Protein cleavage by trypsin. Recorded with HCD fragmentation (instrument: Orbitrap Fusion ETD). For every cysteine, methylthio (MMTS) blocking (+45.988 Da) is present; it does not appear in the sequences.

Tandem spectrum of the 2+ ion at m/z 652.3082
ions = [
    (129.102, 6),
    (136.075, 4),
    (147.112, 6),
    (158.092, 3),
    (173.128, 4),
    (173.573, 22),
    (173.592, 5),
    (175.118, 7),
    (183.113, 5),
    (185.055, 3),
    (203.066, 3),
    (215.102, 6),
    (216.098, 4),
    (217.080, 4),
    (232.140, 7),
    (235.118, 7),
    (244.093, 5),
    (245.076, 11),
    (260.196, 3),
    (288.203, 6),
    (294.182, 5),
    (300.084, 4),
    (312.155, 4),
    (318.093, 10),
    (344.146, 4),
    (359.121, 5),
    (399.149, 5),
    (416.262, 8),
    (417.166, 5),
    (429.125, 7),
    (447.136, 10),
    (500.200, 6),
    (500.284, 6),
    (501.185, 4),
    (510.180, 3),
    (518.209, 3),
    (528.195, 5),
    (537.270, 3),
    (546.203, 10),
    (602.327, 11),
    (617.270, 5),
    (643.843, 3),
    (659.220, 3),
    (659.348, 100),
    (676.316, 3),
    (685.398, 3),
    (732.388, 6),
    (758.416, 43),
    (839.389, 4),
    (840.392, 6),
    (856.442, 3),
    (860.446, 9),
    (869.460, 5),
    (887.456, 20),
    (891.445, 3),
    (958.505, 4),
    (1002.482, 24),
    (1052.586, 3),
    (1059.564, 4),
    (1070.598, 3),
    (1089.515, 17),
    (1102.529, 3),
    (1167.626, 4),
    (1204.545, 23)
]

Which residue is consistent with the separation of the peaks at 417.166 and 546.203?
Delta = 129.037; match: glutamate (E) (residue mass 129.043).

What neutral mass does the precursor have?
The expression (m/z − 1.00728) × 2 evaluates to 1302.602 Da.

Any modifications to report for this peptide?
Yes, as follows: deamidation on N2.

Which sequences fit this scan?
* VN(+0.98)SDEVGGEALGR (0.99)

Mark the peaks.
158.092 [y1-NH3] | 175.118 [y1] | 185.055 [int. N(+0.98)S-H2O] | 203.066 [int. N(+0.98)S] | 215.102 [b2] | 217.080 [int. DE-CO] | 232.140 [y2] | 244.093 [int. GGE] | 245.076 [int. DE] | 300.084 [int. N(+0.98)SD-H2O] | 318.093 [int. N(+0.98)SD] | 344.146 [int. DEV] | 399.149 [b4-H2O] | 416.262 [y4] | 417.166 [b4] | 447.136 [int. N(+0.98)SDE] | 518.209 [a5] | 528.195 [b5-H2O] | 546.203 [b5] | 602.327 [y6] | 659.348 [y7] | 758.416 [y8] | 887.456 [y9] | 1002.482 [y10] | 1089.515 [y11] | 1204.545 [y12]

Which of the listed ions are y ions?
y1, y2, y4, y6, y7, y8, y9, y10, y11 and y12.

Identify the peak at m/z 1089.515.
The ion observed at m/z 1089.515 is y11. It represents the last 11 residues (SDEVGGEALGR), charge 1+.

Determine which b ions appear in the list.
b2, b4 and b5.

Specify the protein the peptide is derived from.
Hemoglobin subunit beta-1 (Hbb-b1, P02088), residues 19 to 31; number of other genes with the same peptide: 4.